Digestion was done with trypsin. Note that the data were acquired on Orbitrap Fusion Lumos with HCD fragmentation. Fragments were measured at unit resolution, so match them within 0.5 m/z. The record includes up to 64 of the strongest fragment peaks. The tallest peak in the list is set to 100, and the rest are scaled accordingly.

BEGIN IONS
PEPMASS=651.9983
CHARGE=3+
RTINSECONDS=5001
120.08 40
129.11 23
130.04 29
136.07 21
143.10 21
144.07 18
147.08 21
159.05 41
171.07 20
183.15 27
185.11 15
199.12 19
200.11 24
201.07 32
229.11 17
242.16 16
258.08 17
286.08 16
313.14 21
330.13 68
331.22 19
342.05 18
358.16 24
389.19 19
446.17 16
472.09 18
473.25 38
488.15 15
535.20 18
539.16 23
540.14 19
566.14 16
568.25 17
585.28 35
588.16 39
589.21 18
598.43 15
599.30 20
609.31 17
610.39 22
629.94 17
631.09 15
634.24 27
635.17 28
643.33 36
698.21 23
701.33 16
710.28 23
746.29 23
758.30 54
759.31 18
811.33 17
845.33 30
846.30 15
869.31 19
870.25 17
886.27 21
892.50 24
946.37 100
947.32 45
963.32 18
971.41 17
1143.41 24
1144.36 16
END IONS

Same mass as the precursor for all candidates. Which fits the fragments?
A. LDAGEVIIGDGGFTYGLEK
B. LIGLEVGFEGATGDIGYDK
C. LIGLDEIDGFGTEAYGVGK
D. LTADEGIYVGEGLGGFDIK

Option A.

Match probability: 99%
Ions assigned:
* 147.08 = y1
* 389.19 = y3
* 446.17 = y4
* 609.31 = y5
* 710.28 = y6
* 971.41 = y9
* 1143.41 = y11
* 229.11 = b2
* 585.28 = b6
* 698.21 = b7
* 811.33 = b8
* 129.11 = y1-H2O
* 130.04 = y1-NH3
* 258.08 = y2-H2O
* 201.07 = a2
* 120.08 = imm(F)
* 136.07 = imm(Y)
* 1144.36 = y11 isotope